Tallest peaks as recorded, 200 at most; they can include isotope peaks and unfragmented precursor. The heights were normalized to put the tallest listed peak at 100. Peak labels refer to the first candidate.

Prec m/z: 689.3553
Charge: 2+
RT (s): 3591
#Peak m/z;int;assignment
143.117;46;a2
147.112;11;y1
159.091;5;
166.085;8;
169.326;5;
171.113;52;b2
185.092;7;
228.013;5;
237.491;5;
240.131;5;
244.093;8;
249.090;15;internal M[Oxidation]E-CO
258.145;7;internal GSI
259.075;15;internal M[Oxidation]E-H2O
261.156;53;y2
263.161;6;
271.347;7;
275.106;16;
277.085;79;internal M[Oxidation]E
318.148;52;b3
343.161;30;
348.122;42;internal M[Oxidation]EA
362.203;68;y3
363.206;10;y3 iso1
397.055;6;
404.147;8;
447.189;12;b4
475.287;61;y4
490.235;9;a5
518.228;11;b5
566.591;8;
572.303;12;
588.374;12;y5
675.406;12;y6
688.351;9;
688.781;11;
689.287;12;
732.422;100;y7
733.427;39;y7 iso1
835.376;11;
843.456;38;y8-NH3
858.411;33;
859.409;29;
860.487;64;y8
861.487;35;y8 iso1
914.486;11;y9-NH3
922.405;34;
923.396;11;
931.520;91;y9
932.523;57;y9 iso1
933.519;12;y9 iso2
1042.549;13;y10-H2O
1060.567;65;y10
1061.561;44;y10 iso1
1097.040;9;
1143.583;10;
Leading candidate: AVM[Oxidation]EAQGSILTNK
ID confidence: confident
Runners-up: none
Mods: oxidation on M3
Elemental formula: C57H100N16O21S
Calculated mass: 1376.6970 Da
Mass error: -0.7 ppm
Matched intensity: 78%
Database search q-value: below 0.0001
Taxon: Bdellovibrio bacteriovorus
Observed mass: 1376.696 Da
Order taken from the database: A1-V2

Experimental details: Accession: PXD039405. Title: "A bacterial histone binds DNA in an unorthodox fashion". Sample details: organism: Bdellovibrio bacteriovorus; material: cells; extract: whole cell extract; method: Q Exactive, HCD, 120 min gradient. The peptides result from digestion with trypsin. Note that fragmentation was by HCD.